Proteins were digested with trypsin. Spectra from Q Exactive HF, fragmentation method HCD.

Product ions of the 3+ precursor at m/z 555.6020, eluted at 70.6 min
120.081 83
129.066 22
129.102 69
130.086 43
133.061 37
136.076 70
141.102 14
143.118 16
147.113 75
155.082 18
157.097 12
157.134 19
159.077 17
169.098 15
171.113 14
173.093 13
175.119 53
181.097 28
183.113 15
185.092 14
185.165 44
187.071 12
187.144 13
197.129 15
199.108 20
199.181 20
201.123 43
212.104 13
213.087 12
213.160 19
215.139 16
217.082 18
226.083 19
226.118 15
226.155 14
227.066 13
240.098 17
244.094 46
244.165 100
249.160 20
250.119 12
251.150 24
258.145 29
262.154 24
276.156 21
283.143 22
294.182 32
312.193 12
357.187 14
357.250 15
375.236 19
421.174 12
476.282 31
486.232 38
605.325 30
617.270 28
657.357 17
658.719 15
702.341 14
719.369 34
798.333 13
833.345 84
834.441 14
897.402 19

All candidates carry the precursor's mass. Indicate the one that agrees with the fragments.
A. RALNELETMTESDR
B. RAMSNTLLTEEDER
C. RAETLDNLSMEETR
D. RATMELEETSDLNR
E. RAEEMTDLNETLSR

Choice E, RAEEMTDLNETLSR. The matched b and y ions number 1 for A, 1 for B, 2 for C, 1 for D and 10 for E.

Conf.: 99%
Fragment matches: {"y1": 175.119, "y2": 262.154, "b3": 357.187, "y3": 375.236, "y4": 476.282, "b4": 486.232, "y5": 605.325, "b5": 617.270, "y6": 719.369, "b7": 833.345}